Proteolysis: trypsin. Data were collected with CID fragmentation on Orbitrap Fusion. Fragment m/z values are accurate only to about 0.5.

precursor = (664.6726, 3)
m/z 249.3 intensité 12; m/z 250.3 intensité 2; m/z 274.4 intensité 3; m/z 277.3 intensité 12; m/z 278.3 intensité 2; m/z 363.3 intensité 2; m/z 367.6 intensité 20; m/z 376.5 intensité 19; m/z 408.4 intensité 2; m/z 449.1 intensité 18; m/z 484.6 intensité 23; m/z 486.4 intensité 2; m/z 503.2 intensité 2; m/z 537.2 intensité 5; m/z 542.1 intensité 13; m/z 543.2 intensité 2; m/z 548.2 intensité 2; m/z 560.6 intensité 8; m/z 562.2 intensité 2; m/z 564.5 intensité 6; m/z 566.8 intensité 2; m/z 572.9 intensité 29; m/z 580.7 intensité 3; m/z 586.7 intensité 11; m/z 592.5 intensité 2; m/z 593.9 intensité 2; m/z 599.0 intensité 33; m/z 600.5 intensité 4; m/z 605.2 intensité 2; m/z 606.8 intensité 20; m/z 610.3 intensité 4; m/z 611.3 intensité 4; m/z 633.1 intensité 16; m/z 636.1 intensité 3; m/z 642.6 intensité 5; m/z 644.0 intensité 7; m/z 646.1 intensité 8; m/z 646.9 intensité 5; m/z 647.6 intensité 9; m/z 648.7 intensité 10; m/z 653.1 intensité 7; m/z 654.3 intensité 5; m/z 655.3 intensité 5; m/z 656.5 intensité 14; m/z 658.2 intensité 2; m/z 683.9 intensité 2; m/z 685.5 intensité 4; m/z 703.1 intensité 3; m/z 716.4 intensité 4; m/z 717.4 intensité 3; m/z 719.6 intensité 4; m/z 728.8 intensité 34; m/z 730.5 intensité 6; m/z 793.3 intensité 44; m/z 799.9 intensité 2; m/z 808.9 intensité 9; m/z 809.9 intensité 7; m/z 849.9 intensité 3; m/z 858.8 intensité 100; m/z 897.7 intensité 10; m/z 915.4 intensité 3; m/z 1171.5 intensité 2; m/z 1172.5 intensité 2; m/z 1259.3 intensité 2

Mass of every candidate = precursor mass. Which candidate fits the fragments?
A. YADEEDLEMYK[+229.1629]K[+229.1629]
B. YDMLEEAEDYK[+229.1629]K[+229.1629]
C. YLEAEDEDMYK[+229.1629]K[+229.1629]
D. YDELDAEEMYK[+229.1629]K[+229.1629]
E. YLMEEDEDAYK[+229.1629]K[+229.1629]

Option E: YLMEEDEDAYK[+229.1629]K[+229.1629]. b and y ion matches: 6 for A, 7 for B, 10 for C, 9 for D and 15 for E.

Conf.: 0.99
Fragment annotation: 249.3 a2; 277.3 b2; 367.6 y2(2+); 376.5 y1; 408.4 b3; 449.1 y3(2+); 484.6 y4(2+); 537.2 b4; 542.1 y5(2+); 572.9 y10(3+); 606.8 y6(2+); 728.8 y8(2+); 793.3 y9(2+); 808.9 b11(2+); 858.8 y10(2+); 1259.3 b10